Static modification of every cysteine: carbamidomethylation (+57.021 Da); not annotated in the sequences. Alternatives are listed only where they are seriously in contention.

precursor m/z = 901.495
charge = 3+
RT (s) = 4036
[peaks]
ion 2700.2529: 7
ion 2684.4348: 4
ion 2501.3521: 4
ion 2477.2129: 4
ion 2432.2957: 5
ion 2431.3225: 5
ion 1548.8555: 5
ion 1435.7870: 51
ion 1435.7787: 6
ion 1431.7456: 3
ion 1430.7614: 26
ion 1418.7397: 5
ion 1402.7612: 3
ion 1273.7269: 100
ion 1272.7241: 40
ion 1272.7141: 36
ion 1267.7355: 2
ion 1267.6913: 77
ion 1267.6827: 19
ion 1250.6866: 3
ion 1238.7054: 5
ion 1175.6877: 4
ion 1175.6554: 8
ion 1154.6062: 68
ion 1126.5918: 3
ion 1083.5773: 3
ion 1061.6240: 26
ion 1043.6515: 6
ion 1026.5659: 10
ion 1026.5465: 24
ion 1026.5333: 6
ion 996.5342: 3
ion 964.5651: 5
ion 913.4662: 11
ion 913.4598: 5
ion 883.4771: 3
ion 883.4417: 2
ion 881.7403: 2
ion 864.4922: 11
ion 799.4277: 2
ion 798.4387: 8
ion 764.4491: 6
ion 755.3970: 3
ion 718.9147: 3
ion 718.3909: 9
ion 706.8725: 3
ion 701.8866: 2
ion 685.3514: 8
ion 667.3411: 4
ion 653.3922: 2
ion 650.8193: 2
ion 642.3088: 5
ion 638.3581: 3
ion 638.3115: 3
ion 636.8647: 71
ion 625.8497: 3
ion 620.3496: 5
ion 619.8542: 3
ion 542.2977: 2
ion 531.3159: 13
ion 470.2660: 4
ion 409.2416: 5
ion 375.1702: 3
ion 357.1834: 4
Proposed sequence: LASPSTQLDIQIYPNPVTEILYVK, 99%
Chemical formula: C125H200N28O38; Calculated monoisotopic mass: 2701.4578 Da; Cleavages seen: 13 of 23; Neutral mass: 2701.463 Da
Identified fragments: 409.2416 [y3]; 531.3159 [y9++]; 636.8647 [y11++]; 638.3115 [PNPVTE internal]; 642.3088 [PSTQLD internal]; 667.3411 [b7-H2O]; 685.3514 [b7]; 718.3909 [y12++]; 764.4491 [y6]; 798.4387 [b8]; 913.4598 [b9]; 964.5651 [y8]; 1026.5465 [b10]; 1061.6240 [y9]; 1154.6062 [b11]; 1175.6554 [y10]; 1250.6866 [b12-NH3]; 1267.6913 [b12]; 1272.7241 [y11]; 1402.7612 [a13]; 1418.7397 [y12-NH3]; 1430.7614 [b13]; 1435.7870 [y12]; 1548.8555 [y13]; 2431.3225 [y21]; 2501.3521 [y22-NH3]

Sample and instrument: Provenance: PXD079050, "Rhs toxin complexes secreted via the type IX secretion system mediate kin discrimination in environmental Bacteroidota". The analysed material came from Chryseobacterium nematophagum. Protease used: trypsin. Instrument = timsTOF HT.